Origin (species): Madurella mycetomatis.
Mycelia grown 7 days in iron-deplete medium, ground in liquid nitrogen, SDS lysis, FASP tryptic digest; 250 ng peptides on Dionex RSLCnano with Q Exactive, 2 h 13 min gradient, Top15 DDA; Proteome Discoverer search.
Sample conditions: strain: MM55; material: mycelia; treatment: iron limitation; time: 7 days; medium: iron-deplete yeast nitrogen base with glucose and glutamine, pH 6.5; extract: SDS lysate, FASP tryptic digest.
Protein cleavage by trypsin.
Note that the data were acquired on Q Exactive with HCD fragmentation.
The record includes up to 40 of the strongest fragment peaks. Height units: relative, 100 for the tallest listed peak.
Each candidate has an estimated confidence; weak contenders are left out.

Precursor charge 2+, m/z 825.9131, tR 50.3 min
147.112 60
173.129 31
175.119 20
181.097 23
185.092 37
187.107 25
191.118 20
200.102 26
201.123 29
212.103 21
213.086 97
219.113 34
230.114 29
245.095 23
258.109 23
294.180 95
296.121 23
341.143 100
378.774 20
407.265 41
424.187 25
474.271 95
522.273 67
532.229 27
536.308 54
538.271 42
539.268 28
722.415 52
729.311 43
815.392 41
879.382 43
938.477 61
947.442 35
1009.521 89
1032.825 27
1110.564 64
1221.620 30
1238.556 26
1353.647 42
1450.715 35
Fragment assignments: 147.112 is y1 +K, 294.180 is y2 +F, 407.265 is y3 +L, 536.308 is y4 +E, 722.415 is y6 +SV, 938.477 is y8 +TD, 1009.521 is y9 +A, 1110.564 is y10 +T, 1353.647 is y12 +DQ, 1450.715 is y13 +P, 201.123 is b2 +VT, 173.129 is a2, 185.092 is internal-PD-CO, 187.107 is internal-SV, 212.103 is internal-QT-H2O, 213.086 is internal-PD, 230.114 is internal-QT, 341.143 is internal-PDQ
ID: VTPDQTATDSVELFK (99%)
Modifications: none; Theoretical neutral mass: 1649.8148 Da; Precursor mass error: -1.9 ppm; Intensity explained: 56%; Cleavages seen: 10 of 14; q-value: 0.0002; Organism: Madurella mycetomatis; Observed mass: 1649.812 Da; Termini: one end was not made by the enzyme; Order not shown by the fragments: V1-T2, D4-Q5, T8-D9, S10-V11